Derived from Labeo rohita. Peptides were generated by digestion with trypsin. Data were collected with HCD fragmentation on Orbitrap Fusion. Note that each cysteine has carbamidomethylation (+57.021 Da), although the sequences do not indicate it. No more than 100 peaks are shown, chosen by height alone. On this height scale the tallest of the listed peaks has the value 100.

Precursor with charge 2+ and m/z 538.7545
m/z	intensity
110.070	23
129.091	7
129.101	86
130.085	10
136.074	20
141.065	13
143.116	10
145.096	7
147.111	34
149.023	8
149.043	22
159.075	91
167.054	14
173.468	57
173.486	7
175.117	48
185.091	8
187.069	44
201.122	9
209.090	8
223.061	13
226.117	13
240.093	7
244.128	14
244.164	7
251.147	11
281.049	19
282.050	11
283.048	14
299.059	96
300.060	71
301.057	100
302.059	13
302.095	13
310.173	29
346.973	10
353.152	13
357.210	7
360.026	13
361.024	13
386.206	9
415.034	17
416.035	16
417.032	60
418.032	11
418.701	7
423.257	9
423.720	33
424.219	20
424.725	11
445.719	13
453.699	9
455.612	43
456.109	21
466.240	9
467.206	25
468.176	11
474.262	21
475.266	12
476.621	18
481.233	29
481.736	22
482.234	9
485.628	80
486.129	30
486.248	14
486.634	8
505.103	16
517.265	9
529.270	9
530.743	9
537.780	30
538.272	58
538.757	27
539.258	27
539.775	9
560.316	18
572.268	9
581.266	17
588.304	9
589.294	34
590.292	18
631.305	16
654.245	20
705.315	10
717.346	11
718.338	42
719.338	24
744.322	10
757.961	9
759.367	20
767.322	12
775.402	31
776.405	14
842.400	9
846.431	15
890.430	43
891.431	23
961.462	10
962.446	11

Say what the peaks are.
147.11,y1 +K
310.17,y2 +Y
423.26,y3 +I
560.32,y4 +H
775.40,y6 +SQ
890.43,y7 +D
445.72,y7^2+
961.46,y8 +A
481.23,y8^2+
187.07,b2 +DA
302.10,b3 +D
654.25,b6 +SQH
767.32,b7 +I
129.10,y1-H2O
130.09,y1-NH3
159.08,a2
353.15,internal SQH
466.24,internal SQHI
468.18,internal DSQH
110.07,imm H
136.07,imm Y
481.74,y8^2+ isotope
482.23,y8^2+ 2nd isotope
776.41,y6 isotope
891.43,y7 isotope

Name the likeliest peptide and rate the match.
DADSQHIYK
ID confidence: 99%
Competing matches: n/a
Probable co-eluting peptide: LDKENAIDR (2+, m/z 537.28): y1 175.12, b3 357.21, y4 474.26, b4 486.25, y5 588.30, y6 717.35